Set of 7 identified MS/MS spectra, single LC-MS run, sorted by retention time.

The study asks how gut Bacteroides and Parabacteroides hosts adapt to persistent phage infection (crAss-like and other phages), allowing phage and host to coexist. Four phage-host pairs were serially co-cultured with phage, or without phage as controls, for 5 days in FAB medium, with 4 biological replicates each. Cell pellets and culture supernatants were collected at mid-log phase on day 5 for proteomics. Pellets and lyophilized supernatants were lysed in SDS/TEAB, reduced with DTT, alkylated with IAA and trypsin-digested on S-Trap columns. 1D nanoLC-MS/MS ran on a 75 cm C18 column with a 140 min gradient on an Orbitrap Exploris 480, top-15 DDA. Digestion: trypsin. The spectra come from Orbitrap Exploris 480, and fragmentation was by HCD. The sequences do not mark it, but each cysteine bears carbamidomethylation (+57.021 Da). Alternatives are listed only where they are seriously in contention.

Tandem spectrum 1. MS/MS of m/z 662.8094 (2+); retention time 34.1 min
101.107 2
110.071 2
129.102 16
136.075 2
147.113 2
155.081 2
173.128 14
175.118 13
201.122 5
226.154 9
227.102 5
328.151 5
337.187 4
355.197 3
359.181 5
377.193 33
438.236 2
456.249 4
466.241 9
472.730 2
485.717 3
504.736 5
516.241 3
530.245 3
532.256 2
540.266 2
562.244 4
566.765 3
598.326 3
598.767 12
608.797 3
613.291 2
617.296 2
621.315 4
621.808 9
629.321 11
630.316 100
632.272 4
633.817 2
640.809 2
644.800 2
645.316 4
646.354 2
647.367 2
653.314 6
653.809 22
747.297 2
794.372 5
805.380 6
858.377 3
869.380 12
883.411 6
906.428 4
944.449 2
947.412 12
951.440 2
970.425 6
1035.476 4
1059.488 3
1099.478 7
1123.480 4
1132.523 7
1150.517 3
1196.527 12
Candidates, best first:
- KPETPAM(+15.99)YSER (confidence 90%)
Peak annotations:
101.107: a(1)
136.075: immonium Y
175.118: y(1)
226.154: b(2)
328.151: int. PET
337.187: b(3)-18
355.197: b(3)
438.236: b(4)-18
456.249: b(4)
485.717: y(8)(2+)
566.765: y(10)-64(2+)
598.767: y(10)(2+)
653.809: prec-18(2+)
805.380: y(7)-64
869.380: y(7)
906.428: y(8)-64
970.425: y(8)
1035.476: y(9)-64
1099.478: y(9)
1132.523: y(10)-64
1150.517: b(10)
1196.527: y(10)

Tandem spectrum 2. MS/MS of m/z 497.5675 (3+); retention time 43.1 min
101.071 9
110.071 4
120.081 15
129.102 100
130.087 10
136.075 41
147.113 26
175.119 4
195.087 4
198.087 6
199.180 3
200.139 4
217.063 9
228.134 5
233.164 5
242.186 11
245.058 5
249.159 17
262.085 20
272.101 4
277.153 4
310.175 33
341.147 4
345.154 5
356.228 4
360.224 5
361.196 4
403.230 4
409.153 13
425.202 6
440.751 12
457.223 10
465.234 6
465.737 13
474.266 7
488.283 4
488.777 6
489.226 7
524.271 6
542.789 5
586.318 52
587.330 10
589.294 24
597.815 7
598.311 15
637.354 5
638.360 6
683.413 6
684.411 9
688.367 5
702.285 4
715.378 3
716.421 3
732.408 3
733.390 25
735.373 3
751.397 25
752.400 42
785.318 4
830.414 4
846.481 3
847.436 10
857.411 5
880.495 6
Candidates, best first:
- GHTYQDTVDAVER (confidence 90%)
Peak annotations:
101.071: immonium Q
110.071: immonium H
136.075: immonium Y
175.119: y(1)
195.087: b(2)
403.230: y(3)
474.266: y(4)
589.294: y(5)
688.367: y(6)
702.285: b(6)
785.318: b(7)-18
Probably co-isolated: LKNIVDYK, 2+, precursor 496.79. Ions: y(1) 147.113, b(2) 242.186, y(2) 310.175, b(3) 356.228, y(3) 425.202, y(4) 524.271, y(5) 637.354, b(6) 683.413, y(6) 751.397

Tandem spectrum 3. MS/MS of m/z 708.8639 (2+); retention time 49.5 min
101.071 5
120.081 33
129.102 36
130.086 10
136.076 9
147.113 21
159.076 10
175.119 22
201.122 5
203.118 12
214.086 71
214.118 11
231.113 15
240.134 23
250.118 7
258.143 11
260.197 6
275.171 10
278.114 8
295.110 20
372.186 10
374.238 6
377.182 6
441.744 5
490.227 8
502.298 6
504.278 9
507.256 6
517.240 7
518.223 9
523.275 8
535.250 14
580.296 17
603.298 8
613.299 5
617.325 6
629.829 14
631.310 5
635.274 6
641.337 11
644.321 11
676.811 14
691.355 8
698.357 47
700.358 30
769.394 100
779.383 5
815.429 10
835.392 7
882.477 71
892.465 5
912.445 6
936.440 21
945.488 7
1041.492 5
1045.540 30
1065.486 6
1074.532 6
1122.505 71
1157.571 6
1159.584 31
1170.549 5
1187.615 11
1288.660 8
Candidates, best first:
- GTVNYIAGHTLDR (confidence 99%)
Peak annotations:
136.076: immonium Y
159.076: b(2)
175.119: y(1)
201.122: int. TV
214.118: int. VN
240.134: b(3)-18
250.118: int. NY-28
258.143: b(3)
278.114: int. NY
372.186: b(4)
377.182: int. VNY
441.744: y(8)(2+)
504.278: y(4)
507.256: a(5)
517.240: b(5)-18
518.223: b(5)-17
523.275: y(9)(2+)
535.250: b(5)
580.296: y(10)(2+)
613.299: b(12)-17(2+)
629.829: y(11)(2+)
631.310: b(6)-17
641.337: y(5)
698.357: y(6)
769.394: y(7)
882.477: y(8)
1045.540: y(9)
1159.584: y(10)
Probably co-isolated: KTLEEAGAEVELK, 2+, precursor 708.88. Ions: y(1) 147.113, y(2) 260.197, y(9) 945.488, y(10) 1074.532, b(11) 1157.571, y(11) 1187.615, y(12) 1288.660

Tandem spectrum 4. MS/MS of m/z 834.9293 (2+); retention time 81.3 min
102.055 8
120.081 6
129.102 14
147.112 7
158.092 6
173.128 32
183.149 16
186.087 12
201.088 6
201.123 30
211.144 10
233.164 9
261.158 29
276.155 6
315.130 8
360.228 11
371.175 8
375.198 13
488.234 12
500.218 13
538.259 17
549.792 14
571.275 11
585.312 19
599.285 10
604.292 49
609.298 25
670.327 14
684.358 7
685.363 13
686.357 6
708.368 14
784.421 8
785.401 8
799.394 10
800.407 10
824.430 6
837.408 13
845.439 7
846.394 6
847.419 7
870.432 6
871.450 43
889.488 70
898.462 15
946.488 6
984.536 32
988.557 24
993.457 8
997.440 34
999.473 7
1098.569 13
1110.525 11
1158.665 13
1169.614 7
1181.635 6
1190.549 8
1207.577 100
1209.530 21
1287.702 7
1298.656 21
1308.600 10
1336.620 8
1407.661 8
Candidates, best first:
- VPFEHLTPLFPDEK (confidence 90%)
Peak annotations:
102.055: immonium E
120.081: immonium F
129.102: y(1)-18
147.112: y(1)
276.155: y(2)
488.234: y(4)
785.401: y(13)(2+)
824.430: b(7)
845.439: y(7)
946.488: y(8)
1181.635: b(10)
Probably co-isolated: SLVGKAEDAINAEPLCEVAYNNK, 3+, precursor 835.75. Ions: b(2) 201.123, y(3) 375.198, y(4) 538.259, y(5) 609.298, y(6) 708.368, y(7) 837.408, b(9) 871.450, b(10) 984.536, y(8) 997.440, y(9) 1110.525, b(12) 1169.614, y(10) 1207.577, b(13) 1298.656, y(11) 1336.620, y(12) 1407.661

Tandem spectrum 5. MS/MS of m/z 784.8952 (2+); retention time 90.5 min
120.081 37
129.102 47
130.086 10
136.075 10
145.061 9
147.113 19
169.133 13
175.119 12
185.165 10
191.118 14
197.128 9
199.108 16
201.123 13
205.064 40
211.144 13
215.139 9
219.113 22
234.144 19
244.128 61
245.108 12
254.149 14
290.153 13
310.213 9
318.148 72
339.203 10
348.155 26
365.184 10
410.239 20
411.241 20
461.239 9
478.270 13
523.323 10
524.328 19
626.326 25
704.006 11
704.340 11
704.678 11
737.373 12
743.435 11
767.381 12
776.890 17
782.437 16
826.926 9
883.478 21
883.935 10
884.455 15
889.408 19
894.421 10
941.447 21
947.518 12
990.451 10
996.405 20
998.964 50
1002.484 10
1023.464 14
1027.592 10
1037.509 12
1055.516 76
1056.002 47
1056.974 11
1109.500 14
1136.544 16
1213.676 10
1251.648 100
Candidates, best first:
- M(+15.99)GLPVGDTPGLGPWR (confidence 99%)
Peak annotations:
175.119: y(1)
205.064: b(2)
254.149: b(3)-64
290.153: a(3)
310.213: int. LPV
318.148: b(3)
626.326: y(12)(2+)
782.437: y(7)
883.478: y(8)
941.447: b(10)
1037.509: y(10)-18
1055.516: y(10)
1251.648: y(12)
Probably co-isolated: SGVIDDDVCKKIEETADLMSK, 3+, precursor 785.05. Ions: b(2) 145.061, y(1) 147.113, y(2) 234.144, b(3) 244.128, y(3) 365.184, y(4) 478.270, y(8) 894.421, y(9) 1023.464, y(10) 1136.544

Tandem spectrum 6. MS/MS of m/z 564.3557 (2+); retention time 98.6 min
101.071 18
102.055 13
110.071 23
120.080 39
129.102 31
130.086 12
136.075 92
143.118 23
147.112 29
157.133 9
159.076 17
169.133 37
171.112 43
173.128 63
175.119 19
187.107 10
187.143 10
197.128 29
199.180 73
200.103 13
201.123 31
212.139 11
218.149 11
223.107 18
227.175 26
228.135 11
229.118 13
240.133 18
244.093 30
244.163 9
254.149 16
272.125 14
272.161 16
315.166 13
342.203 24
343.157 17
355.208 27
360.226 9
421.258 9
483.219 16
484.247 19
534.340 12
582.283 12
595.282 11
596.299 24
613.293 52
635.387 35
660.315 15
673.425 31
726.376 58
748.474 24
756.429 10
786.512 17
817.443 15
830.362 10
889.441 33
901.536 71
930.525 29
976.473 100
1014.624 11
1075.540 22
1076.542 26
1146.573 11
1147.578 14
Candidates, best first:
- LLDLSILNVK (confidence 99%)
Peak annotations:
129.102: y(1)-18
130.086: y(1)-17
147.112: y(1)
199.180: a(2)
227.175: b(2)
342.203: b(3)
360.226: y(3)
673.425: y(6)
786.512: y(7)
901.536: y(8)
1014.624: y(9)
Probably co-isolated: IGTVGDAVSYIEEHAK, 3+, precursor 563.62. Ions: b(2) 171.112, y(2) 218.149, b(3) 272.161, y(3) 355.208, y(5) 613.293, y(6) 726.376, y(7) 889.441, y(8) 976.473, y(9) 1075.540

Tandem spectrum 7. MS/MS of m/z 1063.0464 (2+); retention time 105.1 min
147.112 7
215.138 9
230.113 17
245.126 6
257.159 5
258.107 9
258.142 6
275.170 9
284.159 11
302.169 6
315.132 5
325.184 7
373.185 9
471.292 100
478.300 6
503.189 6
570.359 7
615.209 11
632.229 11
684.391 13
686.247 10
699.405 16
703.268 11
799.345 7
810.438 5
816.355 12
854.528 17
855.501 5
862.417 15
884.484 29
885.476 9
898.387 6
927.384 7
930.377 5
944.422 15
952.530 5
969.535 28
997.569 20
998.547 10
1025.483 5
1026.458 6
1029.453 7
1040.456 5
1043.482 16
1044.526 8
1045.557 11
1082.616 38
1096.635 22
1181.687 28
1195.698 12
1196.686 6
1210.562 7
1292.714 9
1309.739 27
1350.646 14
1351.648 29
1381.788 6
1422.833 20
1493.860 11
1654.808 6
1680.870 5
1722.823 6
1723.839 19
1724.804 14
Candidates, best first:
- AGEMNEALQVLDGLNVPVQK (confidence 99%)
Peak annotations:
147.112: y(1)
230.113: a(3)
257.159: y(2)-18
258.107: b(3)
258.142: y(2)-17
275.170: y(2)
315.132: int. NEA
325.184: int. PVQ
471.292: y(4)
503.189: b(5)
570.359: y(5)
615.209: b(6)-17
632.229: b(6)
686.247: b(7)-17
703.268: b(7)
816.355: b(8)
927.384: b(9)-17
944.422: b(9)
969.535: y(9)
1025.483: b(10)-18
1026.458: b(10)-17
1043.482: b(10)
1082.616: y(10)
1181.687: y(11)
1292.714: y(12)-17
1309.739: y(12)
1422.833: y(13)
1493.860: y(14)
1654.808: b(16)